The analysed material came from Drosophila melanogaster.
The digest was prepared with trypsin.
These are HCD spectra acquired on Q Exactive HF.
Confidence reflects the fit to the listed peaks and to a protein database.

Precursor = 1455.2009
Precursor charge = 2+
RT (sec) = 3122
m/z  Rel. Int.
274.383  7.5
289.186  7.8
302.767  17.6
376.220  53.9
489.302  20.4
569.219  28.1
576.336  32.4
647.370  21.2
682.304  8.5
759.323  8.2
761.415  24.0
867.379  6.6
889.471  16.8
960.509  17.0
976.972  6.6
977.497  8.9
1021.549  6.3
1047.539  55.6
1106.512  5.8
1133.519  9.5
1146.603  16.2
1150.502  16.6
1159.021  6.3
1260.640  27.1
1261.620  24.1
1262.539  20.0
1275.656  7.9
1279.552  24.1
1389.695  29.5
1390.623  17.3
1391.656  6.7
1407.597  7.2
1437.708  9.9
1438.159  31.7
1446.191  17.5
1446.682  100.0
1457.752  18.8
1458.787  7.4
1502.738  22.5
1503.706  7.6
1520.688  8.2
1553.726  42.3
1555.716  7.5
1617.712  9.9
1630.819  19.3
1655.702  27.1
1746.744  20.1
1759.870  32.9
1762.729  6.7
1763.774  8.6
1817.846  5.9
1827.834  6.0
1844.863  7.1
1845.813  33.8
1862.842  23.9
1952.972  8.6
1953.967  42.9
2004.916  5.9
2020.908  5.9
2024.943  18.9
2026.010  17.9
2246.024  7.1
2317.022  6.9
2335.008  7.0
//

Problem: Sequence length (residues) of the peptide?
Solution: 27 amino acid residues.

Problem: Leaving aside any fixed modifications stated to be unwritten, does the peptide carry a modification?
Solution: Yes, this peptide has carbamidomethylation on H10.

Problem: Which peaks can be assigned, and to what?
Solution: 289.186 y3 | 376.220 y4 | 489.302 y5 | 576.336 y6 | 647.370 y7 | 761.415 y8 | 889.471 y9 | 960.509 y10 | 1047.539 y11 | 1146.603 y12 | 1275.656 y13 | 1389.695 y14 | 1630.819 y16 | 1759.870 y17 | 1953.967 y18 | 977.497 y18(2+) | 1150.502 b10 | 1279.552 b11 | 1407.597 b12 | 1520.688 b13 | 1763.774 b15 | 1862.842 b16 | 2020.908 b18 | 569.219 b5-NH3 | 682.304 b6-NH3 | 867.379 b8-H2O | 1262.539 b11-NH3 | 1617.712 b14-NH3 | 1746.744 b15-NH3 | 1844.863 b16-H2O | 1845.813 b16-NH3 | 2246.024 b20-NH3 | 2317.022 b21-NH3 | 1159.021 b21-NH3(2+) | 1446.191 precursor-H2O(2+) | 1446.682 precursor-NH3(2+)

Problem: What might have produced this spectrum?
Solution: QAEQELADAH[Carbamidomethyl]EQLNEVSAQNASISAAK (90%)

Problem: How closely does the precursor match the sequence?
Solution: Theoretical m/z = 1455.1972, thus error = +2.5 ppm.

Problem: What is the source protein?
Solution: Myosin heavy chain, muscle (Mhc, P05661), residues 1700 to 1726 (shared; other genes: 1).